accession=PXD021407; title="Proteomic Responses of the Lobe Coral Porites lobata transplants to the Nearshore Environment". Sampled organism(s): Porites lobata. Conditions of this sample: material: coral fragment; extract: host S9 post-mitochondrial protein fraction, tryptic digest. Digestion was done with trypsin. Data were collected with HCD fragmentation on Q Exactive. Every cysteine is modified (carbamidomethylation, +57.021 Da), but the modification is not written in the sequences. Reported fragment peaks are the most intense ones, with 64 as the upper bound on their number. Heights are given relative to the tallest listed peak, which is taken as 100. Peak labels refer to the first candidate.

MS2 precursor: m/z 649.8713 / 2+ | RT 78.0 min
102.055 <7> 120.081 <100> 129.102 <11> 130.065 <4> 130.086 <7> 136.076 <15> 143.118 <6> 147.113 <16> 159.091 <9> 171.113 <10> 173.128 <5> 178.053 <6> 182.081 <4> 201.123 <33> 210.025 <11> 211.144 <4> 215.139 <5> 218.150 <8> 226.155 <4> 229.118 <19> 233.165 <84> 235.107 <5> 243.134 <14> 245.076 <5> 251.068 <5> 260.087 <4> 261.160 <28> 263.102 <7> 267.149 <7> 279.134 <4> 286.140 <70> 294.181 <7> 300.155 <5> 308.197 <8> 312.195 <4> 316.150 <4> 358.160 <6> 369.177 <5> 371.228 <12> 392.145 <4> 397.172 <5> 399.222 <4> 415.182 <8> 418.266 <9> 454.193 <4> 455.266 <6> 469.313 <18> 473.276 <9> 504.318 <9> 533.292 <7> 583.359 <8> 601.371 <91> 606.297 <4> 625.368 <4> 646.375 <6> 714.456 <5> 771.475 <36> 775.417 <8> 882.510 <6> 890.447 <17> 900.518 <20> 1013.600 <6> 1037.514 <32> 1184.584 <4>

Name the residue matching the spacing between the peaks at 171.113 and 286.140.
Gap: 115.027 | Match: aspartate (D) | Residue mass: 115.027

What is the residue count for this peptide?
A total of 12 residues.

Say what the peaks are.
m/z 147.113: y1
m/z 294.181: y2
m/z 504.318: y4
m/z 601.371: y5
m/z 714.456: y6
m/z 771.475: y7
m/z 900.518: y8
m/z 1013.600: y9
m/z 171.113: b2
m/z 286.140: b3
m/z 399.222: b4
m/z 129.102: y1-H2O
m/z 130.086: y1-NH3
m/z 882.510: y8-H2O
m/z 143.118: a2
m/z 371.228: a4
m/z 201.123: internal DL-CO
m/z 211.144: internal LP
m/z 215.139: internal LE-CO
m/z 229.118: internal DL
m/z 233.165: internal LF-CO
m/z 243.134: internal LE
m/z 261.160: internal LF
m/z 300.155: internal LEG
m/z 308.197: internal LPP
m/z 358.160: internal DLE
m/z 415.182: internal GDLE
m/z 455.266: internal PPLF
m/z 102.055: imm(E)
m/z 120.081: imm(F)

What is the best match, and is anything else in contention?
{"LGDLEGLPPLFK": 0.99}

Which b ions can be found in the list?
b2, b3 and b4.

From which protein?
Double-stranded RNA-specific editase 1 (PLOB_00041168, A0ABN8PBK4), residues 563 to 574.

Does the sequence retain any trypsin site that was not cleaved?
No missed sites.

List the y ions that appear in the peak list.
y1, y2, y4, y5, y6, y7, y8 and y9.